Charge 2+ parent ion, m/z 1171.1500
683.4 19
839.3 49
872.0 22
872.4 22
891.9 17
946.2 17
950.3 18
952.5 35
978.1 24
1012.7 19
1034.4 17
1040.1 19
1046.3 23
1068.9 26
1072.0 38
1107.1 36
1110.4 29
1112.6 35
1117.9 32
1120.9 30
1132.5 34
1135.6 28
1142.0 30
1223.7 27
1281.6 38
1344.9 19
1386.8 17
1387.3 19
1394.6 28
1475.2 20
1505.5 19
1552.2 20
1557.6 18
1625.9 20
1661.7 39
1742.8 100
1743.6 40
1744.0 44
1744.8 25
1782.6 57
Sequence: TWVIVPMNNSVIIASDLLTVR
Posterior probability: 60%
Observed mass: 2340.285 Da
Peak assignments:
mz,ion
872.0,y16++
978.1,y18++
1120.9,y20++
1223.7,b11-H2O+
1625.9,b15+
1742.8,y16+
1743.6,y16+ 13C

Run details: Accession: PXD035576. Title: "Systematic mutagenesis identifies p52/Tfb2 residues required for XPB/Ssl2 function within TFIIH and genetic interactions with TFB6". Species of origin: Saccharomyces cerevisiae. Recorded for this sample: material: Rad3-protein A immunoprecipitate (TFIIH) from whole-cell extract; medium: CSM minus leucine; extract: IgG pull-down, TEV elution, trypsin digest. The peptides result from digestion with trypsin. The measurements were made on Orbitrap Eclipse. Expect fragment mass errors of up to 0.5 m/z.